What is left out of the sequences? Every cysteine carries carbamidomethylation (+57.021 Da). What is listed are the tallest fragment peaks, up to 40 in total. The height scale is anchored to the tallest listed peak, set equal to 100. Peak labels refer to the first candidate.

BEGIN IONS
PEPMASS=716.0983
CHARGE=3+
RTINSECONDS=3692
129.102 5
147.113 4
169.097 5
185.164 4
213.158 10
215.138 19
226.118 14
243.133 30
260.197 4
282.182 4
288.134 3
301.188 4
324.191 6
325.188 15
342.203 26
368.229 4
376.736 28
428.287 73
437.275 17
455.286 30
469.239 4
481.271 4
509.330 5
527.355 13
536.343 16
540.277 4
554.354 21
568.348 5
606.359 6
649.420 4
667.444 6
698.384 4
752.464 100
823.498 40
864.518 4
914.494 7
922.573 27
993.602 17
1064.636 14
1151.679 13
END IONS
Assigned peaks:
m/z 147.113: y1
m/z 260.197: y2
m/z 428.287: y4
m/z 527.355: y5
m/z 752.464: y7
m/z 376.736: y7^2+
m/z 823.498: y8
m/z 922.573: y9
m/z 993.602: y10
m/z 1064.636: y11
m/z 1151.679: y12
m/z 243.133: b2
m/z 342.203: b3
m/z 455.286: b4
m/z 554.354: b5
m/z 667.444: b6
m/z 129.102: y1-H2O
m/z 368.229: y7-NH3^2+
m/z 324.191: b3-H2O
m/z 437.275: b4-H2O
m/z 536.343: b5-H2O
m/z 649.420: b6-H2O
m/z 864.518: b9-H2O
m/z 215.138: a2
m/z 169.097: int. AP
m/z 185.164: int. LV-CO
m/z 213.158: int. LV
m/z 226.118: int. PQ
m/z 282.182: int. PAL
m/z 325.188: int. PQV
m/z 606.359: int. PQVPAL
Suggested sequence: ELVLVIGTGISAAVAPQVPALK, probability 99%
Mods: none; Error: -2.0 ppm; Bond coverage: 15 of 21; Source protein: Protein FAM118B (FAM118B, Q9BPY3); Location: 42-63; Protein's organism: Homo sapiens; Neutral mass: 2145.273 Da; Residues the ladder does not order: E1-L2, G7-I10, P16-Q17, P19-A20

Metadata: The sample was obtained from Homo sapiens. The protein sample was treated with trypsin for digestion. Fragmentation = HCD.